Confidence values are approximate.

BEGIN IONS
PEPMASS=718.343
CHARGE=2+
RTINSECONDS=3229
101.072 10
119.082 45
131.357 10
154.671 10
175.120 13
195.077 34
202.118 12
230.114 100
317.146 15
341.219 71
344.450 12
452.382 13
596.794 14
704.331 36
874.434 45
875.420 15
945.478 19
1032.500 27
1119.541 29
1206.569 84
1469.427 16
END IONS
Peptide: TQSSSAGLSQENAR
Reliability: 0.99
Alternatives: none close
Mods: none
Calculated monoisotopic mass: 1434.6699 Da
Matched intensity: 62%
Backbone bonds with an ion: 7 of 13
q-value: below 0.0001
Protein: Bromodomain and WD repeat-containing protein 1 (Brwd1, Q921C3)
Precursor neutral mass: 1434.671 Da
Order not fixed by the main ion series: T1-Q2, G7-L8, S9-A13
Annotated peaks:
  101.072 Imm-Q
  175.120 y1
  202.118 a2
  230.114 b2
  317.146 b3
  704.331 y6
  874.434 y8
  945.478 y9
  1032.500 y10
  1119.541 y11
  1206.569 y12

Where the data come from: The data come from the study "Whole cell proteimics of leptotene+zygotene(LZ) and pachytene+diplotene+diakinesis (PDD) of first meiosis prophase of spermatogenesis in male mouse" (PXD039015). The sample analysed here came from Mus musculus. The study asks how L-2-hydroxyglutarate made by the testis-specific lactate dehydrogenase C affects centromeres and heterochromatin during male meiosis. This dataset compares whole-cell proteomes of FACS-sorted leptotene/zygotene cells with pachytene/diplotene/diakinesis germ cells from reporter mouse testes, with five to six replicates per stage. For digestion, trypsin was used. Measured on Q Exactive Plus (HCD).